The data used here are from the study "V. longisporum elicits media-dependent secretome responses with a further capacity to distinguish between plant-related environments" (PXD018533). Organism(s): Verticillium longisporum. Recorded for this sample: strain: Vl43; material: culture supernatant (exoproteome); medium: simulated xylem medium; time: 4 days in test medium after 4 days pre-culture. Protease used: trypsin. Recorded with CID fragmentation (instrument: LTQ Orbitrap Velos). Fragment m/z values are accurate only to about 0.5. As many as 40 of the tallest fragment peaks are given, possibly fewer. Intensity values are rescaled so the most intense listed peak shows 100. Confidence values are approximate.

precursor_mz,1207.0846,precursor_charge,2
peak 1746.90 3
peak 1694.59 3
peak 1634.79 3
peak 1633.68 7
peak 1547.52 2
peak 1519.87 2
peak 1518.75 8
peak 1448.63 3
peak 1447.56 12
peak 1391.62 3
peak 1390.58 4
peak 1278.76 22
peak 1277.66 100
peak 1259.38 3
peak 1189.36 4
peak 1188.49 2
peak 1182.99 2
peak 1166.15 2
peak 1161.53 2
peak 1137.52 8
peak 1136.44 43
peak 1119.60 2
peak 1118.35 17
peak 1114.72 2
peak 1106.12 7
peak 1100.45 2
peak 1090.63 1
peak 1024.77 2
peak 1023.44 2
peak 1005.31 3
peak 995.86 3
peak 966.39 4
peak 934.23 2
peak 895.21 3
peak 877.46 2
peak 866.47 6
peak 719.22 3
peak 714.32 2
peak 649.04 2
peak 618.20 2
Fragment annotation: 618.20 y6, 719.22 y7, 866.47 y8, 895.21 b8, 966.39 b9, 995.86 y20^2, 1005.31 b10-18, 1023.44 b10, 1024.77 y21^2, 1106.12 y22^2, 1118.35 b11-18, 1136.44 b11, 1137.52 b11 13C, 1259.38 y13-18, 1277.66 y13, 1278.76 y13 13C, 1390.58 y14, 1391.62 y14 13C, 1447.56 y15, 1448.63 y15 13C, 1518.75 y16, 1519.87 y16 13C, 1547.52 b16, 1633.68 y17, 1634.79 y17 13C, 1694.59 b17, 1746.90 y18
Assignment: SDYGPFLDAGIPSGGLFTGADEVK [99%]
Mods: none
Calculated monoisotopic mass: 2412.1485 Da
Precursor error: +2.5 ppm
Cleavages seen: 12 of 23
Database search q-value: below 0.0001
Protein match: Peptide hydrolase (HYQ45_011576, A0A8I2ZDW7)
Precursor neutral mass: 2412.155 Da
Order not fixed by the main ion series: S1-D2, P5-F6, P12-L16, G19-K24